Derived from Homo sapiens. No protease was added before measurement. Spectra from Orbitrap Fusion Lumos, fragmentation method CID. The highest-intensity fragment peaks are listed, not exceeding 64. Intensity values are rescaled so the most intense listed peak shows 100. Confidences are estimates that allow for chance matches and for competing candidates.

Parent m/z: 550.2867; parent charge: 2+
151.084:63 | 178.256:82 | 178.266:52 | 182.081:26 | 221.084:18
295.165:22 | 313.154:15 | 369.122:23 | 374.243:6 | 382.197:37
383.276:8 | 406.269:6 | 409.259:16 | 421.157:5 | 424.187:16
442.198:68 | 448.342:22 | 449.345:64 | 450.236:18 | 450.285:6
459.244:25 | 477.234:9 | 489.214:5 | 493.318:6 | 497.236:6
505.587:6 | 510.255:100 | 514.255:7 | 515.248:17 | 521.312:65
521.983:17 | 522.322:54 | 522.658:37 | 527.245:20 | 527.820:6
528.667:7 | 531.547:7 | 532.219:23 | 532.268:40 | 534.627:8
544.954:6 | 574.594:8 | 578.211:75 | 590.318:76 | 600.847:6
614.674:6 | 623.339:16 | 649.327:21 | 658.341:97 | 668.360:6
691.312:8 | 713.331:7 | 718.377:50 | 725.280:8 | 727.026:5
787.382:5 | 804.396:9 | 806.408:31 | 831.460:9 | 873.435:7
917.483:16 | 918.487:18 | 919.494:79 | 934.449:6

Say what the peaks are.
  182.08 y1
  382.20 y3
  477.23 b4
  510.26 y4
  590.32 b5
  623.34 y5
  718.38 b6
  831.46 b7
  918.49 b8

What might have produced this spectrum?
SFELLQLSY
How sure: 99%

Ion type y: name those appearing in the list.
y1, y3, y4 and y5.

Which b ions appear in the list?
b4, b5, b6, b7 and b8.